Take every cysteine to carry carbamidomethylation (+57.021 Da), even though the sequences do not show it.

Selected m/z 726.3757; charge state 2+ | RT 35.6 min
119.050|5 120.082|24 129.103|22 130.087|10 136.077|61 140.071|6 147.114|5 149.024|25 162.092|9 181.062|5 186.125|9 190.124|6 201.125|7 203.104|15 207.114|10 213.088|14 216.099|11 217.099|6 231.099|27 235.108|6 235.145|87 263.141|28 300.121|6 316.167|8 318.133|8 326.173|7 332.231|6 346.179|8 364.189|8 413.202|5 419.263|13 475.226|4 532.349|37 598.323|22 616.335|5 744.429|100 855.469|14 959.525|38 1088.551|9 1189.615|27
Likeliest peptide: YVTESQPDLSGKK (99%)
PTMs: none | Elemental formula: C63H102N16O23 | Mass error: +4.5 ppm | Matched intensity: 83% | Backbone bonds with an ion: 8 of 12 | Measured neutral mass: 1450.737 Da
Fragment assignments: 129.103: y(1)-H2O; 130.087: y(1)-NH3; 136.077: imm Y; 147.114: y(1); 186.125: int(GK); 201.125: int(VT); 203.104: int(TE-CO); 213.088: int(PD); 216.099: int(SQ); 231.099: int(TE); 235.145: a(2); 263.141: b(2); 300.121: int(TES-H2O); 318.133: int(TES); 326.173: int(PDL); 332.231: y(3); 346.179: b(3)-H2O; 364.189: b(3); 413.202: int(PDLS); 419.263: y(4); 475.226: b(4)-H2O; 532.349: y(5); 598.323: int(PDLSGK); 744.429: y(7); 855.469: y(8)-NH3; 959.525: y(9); 1189.615: y(11)

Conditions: Material from Homo sapiens was analysed. MS/MS fragmentation: HCD.